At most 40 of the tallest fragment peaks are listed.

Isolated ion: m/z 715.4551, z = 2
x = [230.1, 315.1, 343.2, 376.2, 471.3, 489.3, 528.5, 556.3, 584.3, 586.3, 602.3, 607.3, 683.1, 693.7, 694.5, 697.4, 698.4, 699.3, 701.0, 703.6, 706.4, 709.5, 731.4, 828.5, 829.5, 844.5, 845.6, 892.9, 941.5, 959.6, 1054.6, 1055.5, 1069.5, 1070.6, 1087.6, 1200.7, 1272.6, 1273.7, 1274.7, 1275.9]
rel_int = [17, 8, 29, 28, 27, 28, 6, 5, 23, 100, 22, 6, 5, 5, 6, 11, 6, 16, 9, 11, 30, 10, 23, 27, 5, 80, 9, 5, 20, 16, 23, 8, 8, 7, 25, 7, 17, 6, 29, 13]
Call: [+229.1629]-IQDIEILK[+229.1629] - 0.99
Modified residues: a TMT 6/10/11-plex tag on the N-terminus and a TMT 6/10/11-plex tag on K8; Precursor error: -0.1 ppm; Explained intensity: 75%; Backbone bonds with an ion: 7 of 7; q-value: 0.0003; From protein: Leucine-rich glioma-inactivated protein 1 (LGI1, O95970); Protein positions: 321-328; Order not fixed by the main ion series: none
Peak labels: 376.2 -> y1; 489.3 -> y2; 602.3 -> y3; 731.4 -> y4; 844.5 -> y5; 959.6 -> y6; 1087.6 -> y7; 343.2 -> b1; 471.3 -> b2; 586.3 -> b3; 699.3 -> b4; 828.5 -> b5; 941.5 -> b6; 1054.6 -> b7; 584.3 -> y3-18; 1069.5 -> y7-18; 315.1 -> a1; 706.4 -> precursor-18(2+); 829.5 -> b5 iso1; 845.6 -> y5 iso1; 1055.5 -> b7 iso1

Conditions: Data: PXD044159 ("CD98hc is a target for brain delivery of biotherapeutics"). This sample is of Homo sapiens origin. The digesting enzyme was trypsin. The measurements used Orbitrap Fusion as the mass spectrometer and CID for fragmentation. Fragment tolerance: 0.5 m/z.